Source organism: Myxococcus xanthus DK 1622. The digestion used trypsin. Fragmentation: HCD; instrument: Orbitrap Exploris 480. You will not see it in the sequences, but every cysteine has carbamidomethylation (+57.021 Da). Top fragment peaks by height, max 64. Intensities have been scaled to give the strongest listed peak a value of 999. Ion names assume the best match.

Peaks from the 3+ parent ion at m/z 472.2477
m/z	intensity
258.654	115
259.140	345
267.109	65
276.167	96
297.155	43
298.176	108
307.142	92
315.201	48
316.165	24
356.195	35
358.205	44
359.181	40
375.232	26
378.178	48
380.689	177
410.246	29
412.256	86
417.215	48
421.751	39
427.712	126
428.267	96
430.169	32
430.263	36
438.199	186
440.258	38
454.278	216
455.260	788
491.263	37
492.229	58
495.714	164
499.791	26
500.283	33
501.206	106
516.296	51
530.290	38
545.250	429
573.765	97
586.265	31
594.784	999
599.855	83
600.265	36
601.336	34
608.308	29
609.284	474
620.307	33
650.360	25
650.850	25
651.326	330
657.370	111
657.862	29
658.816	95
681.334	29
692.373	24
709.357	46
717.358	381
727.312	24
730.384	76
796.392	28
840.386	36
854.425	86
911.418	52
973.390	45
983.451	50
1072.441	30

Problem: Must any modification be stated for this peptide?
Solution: No, none to report.

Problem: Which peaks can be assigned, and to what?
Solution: 516.296 [y4], 258.654 [y4++], 316.165 [y5++ +D], 380.689 [y6++ +E], 438.199 [y7++ +D], 495.714 [y8++ +D], 545.250 [y9++ +V], 594.784 [y10++ +V], 651.326 [y11++ +L], 973.390 [y8-NH3], 586.265 [y10-NH3++]

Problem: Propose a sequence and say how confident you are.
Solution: ILVVDDEDNARR
Assignment confidence: very strong, 99%
Probably mixed in: VVAYEHPELACK (3+, m/z 472.57): 307.142 [y2], 378.178 [y3], 491.263 [y4], 620.307 [y5], 717.358 [y6], 854.425 [y7]